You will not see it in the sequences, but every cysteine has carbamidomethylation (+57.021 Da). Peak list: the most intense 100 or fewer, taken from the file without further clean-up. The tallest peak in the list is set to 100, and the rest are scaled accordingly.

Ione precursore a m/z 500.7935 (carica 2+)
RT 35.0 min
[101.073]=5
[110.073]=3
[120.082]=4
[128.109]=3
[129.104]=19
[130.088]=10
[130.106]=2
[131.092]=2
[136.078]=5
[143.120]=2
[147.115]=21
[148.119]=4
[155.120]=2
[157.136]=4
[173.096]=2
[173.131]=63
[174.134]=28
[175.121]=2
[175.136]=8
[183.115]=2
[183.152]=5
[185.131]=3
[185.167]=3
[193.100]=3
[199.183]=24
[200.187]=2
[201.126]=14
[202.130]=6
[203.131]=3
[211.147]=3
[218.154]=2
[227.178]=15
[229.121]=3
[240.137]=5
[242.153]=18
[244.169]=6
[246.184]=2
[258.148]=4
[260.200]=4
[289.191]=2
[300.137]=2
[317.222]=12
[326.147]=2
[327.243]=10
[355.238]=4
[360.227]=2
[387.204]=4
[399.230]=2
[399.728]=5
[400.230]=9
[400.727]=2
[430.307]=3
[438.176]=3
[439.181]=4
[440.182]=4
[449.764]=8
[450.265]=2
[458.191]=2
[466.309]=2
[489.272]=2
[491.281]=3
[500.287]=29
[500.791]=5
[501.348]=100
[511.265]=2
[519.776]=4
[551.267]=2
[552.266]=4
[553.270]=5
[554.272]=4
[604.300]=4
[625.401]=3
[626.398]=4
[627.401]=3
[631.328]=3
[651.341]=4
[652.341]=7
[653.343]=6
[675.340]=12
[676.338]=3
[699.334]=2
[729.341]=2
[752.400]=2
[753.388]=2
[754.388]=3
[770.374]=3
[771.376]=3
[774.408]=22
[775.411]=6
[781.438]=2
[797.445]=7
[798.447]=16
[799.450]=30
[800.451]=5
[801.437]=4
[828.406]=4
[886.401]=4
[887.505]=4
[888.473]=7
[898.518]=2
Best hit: ILVADEAAAK, confident, 99%
Modifications: none | Chemical formula: C44H77N11O15 | Calculated mass: 999.5601 Da | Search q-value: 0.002 | Protein match: Foldase protein PrsA (prsA, A0AAW8RA13) | Taxon: Carnobacterium divergens | Precursor neutral mass: 999.572 Da | Cleavage: one end was not made by the enzyme | Stretches of unproven order: none
Identified fragments: 129.104 (y1-H2O), 130.088 (y1-NH3), 130.106 (y1-H2O M+1), 131.092 (y1-NH3 M+1), 147.115 (y1), 148.119 (y1 M+1), 199.183 (a2), 200.187 (a2 M+1), 201.126 (y2-NH3), 218.154 (y2), 227.178 (b2), 289.191 (y3), 360.227 (y4), 399.230 (int LVAD), 489.272 (y5), 500.791 (precursor²⁺), 604.300 (y6), 675.340 (y7), 676.338 (y7 M+1), 774.408 (y8), 775.411 (y8 M+1), 887.505 (y9)

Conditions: Conditions of this sample: material: bacterial cells; medium: meat simulation medium; time: exponential growth phase. The digest was prepared with trypsin. The peptide ions were fragmented by HCD; the mass spectrometer was Q Exactive HF-X.